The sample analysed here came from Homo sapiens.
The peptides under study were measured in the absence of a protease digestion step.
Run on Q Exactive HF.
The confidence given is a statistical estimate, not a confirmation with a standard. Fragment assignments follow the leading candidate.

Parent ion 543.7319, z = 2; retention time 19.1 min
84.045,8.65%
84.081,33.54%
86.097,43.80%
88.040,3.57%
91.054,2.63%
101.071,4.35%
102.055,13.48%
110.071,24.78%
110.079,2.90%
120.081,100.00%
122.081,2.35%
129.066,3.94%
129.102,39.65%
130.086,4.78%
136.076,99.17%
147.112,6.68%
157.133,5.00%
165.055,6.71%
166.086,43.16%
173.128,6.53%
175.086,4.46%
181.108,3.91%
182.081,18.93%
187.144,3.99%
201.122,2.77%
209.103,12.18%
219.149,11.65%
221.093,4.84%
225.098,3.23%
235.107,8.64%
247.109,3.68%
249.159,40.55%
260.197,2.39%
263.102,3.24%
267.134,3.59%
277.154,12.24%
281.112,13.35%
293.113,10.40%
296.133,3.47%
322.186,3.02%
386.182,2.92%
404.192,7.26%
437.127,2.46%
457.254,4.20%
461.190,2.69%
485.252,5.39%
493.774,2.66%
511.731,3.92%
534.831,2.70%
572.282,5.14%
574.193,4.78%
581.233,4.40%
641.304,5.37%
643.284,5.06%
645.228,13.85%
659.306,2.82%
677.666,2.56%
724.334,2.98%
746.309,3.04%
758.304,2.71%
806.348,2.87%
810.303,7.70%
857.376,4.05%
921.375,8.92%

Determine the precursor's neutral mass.
With 1.00728 as the proton mass, (m/z − 1.00728) × 2 = 1085.449 Da.

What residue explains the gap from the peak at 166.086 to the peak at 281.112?
Subtraction gives 115.026, which matches the residue mass of aspartate (D) (115.027).

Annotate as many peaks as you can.
120.08 -> imm F | 136.08 -> imm Y | 86.10 -> imm L/I | 166.09 -> y1 | 249.16 -> a2 | 110.07 -> imm H | 281.11 -> y2 | 277.15 -> b2 | 209.10 -> int(AH) | 921.38 -> b8 | 810.30 -> y7 | 485.25 -> b4 | 641.30 -> b6-H2O | 572.28 -> b5 | 457.25 -> a4 | 857.38 -> b8-CH4SO | 511.73 -> precursor-CH4SO++ | 181.11 -> int(AH-CO) | 88.04 -> imm D | 296.13 -> int(AHS) | 263.10 -> y2-H2O | 225.10 -> int(HS) | 746.31 -> y7-CH4SO | 322.19 -> int(LAH) | 806.35 -> b7 | 659.31 -> b6 | 461.19 -> b8++ | 437.13 -> int(SSM(ox)D)

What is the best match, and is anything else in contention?
YLAHSSM(ox)DF (99%)

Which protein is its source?
Probable ATP-dependent RNA helicase DDX41 (DDX41, Q9UJV9), residues 614 to 622.

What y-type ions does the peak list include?
y1, y2 and y7.